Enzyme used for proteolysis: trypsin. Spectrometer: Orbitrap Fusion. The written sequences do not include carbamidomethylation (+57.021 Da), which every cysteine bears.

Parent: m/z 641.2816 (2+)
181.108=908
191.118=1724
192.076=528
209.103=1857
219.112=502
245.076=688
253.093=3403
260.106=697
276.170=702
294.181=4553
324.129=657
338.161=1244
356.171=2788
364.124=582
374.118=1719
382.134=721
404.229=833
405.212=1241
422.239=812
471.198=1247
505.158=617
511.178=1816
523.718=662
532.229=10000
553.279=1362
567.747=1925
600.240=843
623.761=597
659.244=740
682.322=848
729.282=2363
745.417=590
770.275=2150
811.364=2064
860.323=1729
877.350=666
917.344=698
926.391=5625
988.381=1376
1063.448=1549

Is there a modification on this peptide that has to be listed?
No.

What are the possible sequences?
FAHDEEMQFK
Assignment confidence: very strong
Next best: -

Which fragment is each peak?
internal-AH-28 = 181.108 | a2 = 191.118 | internal-AH = 209.103 | b2 = 219.112 | internal-DE = 245.076 | internal-HD = 253.093 | internal-MQ = 260.106 | y2-18 = 276.170 | y2 = 294.181 | internal-AHD = 324.129 | b3-18 = 338.161 | b3 = 356.171 | internal-HDE-18 = 364.124 | internal-DEE = 374.118 | internal-HDE = 382.134 | y3-18 = 404.229 | y3-17 = 405.212 | y3 = 422.239 | b4 = 471.198 | internal-DEEM = 505.158 | internal-HDEE = 511.178 | y8-17^2 = 523.718 | y8^2 = 532.229 | y4 = 553.279 | y9^2 = 567.747 | b5 = 600.240 | y5 = 682.322 | b6 = 729.282 | y6 = 811.364 | b7 = 860.323 | y7 = 926.391 | b8 = 988.381 | y8 = 1063.448

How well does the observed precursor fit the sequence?
From the calculated m/z, 641.2821, an error of -0.7 ppm follows.